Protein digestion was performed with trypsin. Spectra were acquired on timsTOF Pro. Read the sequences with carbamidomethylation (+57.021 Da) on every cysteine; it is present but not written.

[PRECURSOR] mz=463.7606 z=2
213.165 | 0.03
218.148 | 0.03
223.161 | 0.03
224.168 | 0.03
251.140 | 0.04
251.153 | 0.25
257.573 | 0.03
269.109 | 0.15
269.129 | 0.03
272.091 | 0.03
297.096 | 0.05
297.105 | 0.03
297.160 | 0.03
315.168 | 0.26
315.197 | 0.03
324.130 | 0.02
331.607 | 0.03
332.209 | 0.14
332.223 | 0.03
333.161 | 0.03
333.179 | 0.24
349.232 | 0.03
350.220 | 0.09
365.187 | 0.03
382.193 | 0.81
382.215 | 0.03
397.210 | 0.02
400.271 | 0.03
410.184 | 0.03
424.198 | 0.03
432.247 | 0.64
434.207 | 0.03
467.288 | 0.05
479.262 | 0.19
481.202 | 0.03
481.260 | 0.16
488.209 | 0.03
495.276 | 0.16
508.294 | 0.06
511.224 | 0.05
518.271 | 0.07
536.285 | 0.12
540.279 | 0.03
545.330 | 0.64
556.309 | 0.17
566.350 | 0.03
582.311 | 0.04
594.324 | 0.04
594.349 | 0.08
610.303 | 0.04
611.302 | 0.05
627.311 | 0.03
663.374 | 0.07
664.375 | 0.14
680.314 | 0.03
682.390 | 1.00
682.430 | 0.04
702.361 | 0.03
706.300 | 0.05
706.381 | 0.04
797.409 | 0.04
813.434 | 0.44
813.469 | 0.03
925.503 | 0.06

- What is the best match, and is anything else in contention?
  IMHLVEGK
Conf.: 99%

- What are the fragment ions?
  682.390 = y6; 382.193 = b3; 432.247 = y4; 545.330 = y5; 813.434 = y7; 315.168 = y3-18; 251.153 = HL internal; 333.179 = y3; 479.262 = HLVE internal; 495.276 = b4; 481.260 = MHLV internal; 269.109 = MH internal; 664.375 = y6-18; 350.220 = HLV internal; 594.349 = b5; 566.350 = a5

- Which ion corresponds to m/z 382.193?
  The m/z 382.193 peak is b3, meaning the first 3 residues (IMH), charge 1+.

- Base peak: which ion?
  That's y6 at m/z 682.390, in other words the last 6 residues (HLVEGK), charge 1+.

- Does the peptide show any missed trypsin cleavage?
  There are none.

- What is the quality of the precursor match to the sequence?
  By calculation the m/z is 463.7600, which means an error of +1.2 ppm.